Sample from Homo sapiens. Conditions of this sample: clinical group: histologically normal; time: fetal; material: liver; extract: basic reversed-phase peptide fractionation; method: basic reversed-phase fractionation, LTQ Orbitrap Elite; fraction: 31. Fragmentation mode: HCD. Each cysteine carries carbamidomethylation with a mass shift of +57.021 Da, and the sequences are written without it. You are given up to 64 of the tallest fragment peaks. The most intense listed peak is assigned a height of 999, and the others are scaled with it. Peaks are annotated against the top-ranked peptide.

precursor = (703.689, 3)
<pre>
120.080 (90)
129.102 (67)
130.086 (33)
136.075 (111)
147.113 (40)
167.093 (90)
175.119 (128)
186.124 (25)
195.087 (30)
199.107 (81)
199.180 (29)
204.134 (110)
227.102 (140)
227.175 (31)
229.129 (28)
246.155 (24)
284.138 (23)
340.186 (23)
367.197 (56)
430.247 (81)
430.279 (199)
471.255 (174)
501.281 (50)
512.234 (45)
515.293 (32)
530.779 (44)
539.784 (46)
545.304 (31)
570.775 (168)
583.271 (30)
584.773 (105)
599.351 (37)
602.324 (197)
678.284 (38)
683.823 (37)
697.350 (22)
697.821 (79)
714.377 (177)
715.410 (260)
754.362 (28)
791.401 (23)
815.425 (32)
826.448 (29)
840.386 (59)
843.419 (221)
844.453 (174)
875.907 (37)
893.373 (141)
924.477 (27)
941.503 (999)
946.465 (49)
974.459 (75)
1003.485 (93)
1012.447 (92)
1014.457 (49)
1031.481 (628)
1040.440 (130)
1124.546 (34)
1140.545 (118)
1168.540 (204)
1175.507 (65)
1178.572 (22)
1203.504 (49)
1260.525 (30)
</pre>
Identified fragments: 175.119 y1+, 246.155 y2+, 430.279 y4+, 545.304 y5+, 602.324 y6+, 715.410 y7+, 844.453 y8+, 941.503 y9+, 471.255 y9++, 539.784 y10++, 599.351 b5+, 714.377 b6+, 843.419 b7+, 974.459 b8+, 1031.481 b9+, 1168.540 b10+, 584.773 b10++, 697.821 b12++, 754.362 b13++, 840.386 b15++, 875.907 b16++, 229.129 y2-NH3+, 924.477 y9-NH3+, 530.779 y10-H2O++, 120.080 b2-NH3++, 697.350 b6-NH3+, 1014.457 b9-NH3+, 815.425 a7+, 946.465 a8+, 1003.485 a9+, 1140.545 a10+, 167.093 int(GH-CO), 195.087 int(GH), 199.107 int(PE-CO), 227.102 int(PE), 340.186 int(PEI), 512.234 int(PEIGD), 583.271 int(PEIGDA)
Top candidate: RVLTEDEMGHPEIGDAIAR
Est. probability: 99%
Also possible: none
Elemental formula: C88H145N27O31S; Theoretical neutral mass: 2108.0321 Da; Bonds covered: 14 of 18; Source protein: Farnesyl pyrophosphate synthase (FDPS, P14324); Position in protein: 92-110; Taxon: Homo sapiens